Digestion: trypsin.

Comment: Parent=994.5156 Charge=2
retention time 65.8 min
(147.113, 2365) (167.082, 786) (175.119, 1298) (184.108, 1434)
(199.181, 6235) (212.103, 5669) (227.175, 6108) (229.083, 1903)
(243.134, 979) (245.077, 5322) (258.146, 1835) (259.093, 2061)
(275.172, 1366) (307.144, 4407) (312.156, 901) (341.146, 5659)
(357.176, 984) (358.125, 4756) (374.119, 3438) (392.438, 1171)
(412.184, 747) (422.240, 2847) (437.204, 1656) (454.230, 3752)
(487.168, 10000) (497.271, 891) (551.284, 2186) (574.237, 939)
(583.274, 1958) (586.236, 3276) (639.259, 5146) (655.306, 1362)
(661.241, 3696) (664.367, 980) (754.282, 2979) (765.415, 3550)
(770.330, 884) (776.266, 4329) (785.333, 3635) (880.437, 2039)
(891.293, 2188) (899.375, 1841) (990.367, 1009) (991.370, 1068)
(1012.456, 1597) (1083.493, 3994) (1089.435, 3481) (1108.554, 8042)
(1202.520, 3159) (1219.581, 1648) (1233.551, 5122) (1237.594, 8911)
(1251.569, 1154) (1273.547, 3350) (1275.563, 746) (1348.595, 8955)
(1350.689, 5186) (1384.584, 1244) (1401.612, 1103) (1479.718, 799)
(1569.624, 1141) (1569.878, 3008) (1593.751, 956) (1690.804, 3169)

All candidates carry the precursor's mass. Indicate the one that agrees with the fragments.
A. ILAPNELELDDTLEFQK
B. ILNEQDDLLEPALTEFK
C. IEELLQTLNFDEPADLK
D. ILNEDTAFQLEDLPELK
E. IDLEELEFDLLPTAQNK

Which one? A, ILAPNELELDDTLEFQK.

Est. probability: 0.99
What each peak is: y1 (147.113), y2 (275.172), y3 (422.240), y4 (551.284), y5 (664.367), y6 (765.415), y7 (880.437), y9 (1108.554), y10 (1237.594), y11 (1350.689), y12 (1479.718), y13 (1593.751), y14 (1690.804), b2 (227.175), y2-NH3 (258.146), y10-H2O (1219.581), a2 (199.181), internal PNE (341.146), internal NEL (357.176), internal APNE (412.184), internal PNEL (454.230), internal PNELE (583.274)